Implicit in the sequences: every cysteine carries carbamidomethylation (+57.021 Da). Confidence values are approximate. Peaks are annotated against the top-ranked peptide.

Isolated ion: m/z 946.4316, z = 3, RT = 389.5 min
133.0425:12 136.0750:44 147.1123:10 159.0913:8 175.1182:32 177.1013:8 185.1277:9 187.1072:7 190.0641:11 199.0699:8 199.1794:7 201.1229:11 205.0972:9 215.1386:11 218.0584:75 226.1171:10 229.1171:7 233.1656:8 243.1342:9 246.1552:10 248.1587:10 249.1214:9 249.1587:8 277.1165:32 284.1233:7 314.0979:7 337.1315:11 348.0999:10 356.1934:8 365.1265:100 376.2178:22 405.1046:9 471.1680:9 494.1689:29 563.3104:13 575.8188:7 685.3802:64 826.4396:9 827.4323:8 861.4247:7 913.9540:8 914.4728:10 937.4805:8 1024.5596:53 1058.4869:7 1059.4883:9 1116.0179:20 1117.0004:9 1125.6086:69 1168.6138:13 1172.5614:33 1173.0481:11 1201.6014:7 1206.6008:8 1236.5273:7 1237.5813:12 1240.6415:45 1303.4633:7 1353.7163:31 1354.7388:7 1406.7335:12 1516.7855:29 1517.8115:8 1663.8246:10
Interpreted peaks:
y1 +R 175.1182
y5 685.3802
y8 +PNK 1024.5596
y9 +T 1125.6086
y9++ 563.3104
y10 +D 1240.6415
y11 +L 1353.7163
y12 +Y 1516.7855
y14++ +YF 913.9540
y16++ +EC 1058.4869
y17++ +D 1116.0179
y18++ +L 1172.5614
b2 +CG 218.0584
b3 +F 365.1265
b4 +E 494.1689
b10-H2O 1303.4633
a1 133.0425
a2 190.0641
a3 337.1315
GF-CO internal 177.1013
LD-CO internal 201.1229
GF internal 205.0972
EL-CO internal 215.1386
LD internal 229.1171
EL internal 243.1342
FE-CO internal 249.1214
FE internal 277.1165
DEC internal 405.1046
CYF internal 471.1680
imm. Y 136.0750
imm. W 159.0913
Possible identities:
1. CGFELDECYFYLDTPNKPNWIR: 0.99
Modified residues: only the fixed ones
Molecular formula: C129H181N31O38S2
Calculated mass: 2836.2625 Da
Matched intensity: 73%
Backbone bonds with an ion: 13 of 21
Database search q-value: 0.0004
Precursor neutral mass: 2836.273 Da
Residues whose order the peaks leave open: C1-G2, E7-C8, Y9-F10, P15-K17, P18-I21

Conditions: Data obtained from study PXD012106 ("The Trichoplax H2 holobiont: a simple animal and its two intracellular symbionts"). The analysed material came from Trichoplax sp. H2. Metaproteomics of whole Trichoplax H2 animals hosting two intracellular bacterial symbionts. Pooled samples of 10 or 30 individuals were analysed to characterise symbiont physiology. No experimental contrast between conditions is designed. Experimental condition: material: whole animals. Proteins were subjected to digestion with trypsin. Instrument = Q Exactive; fragmentation = HCD.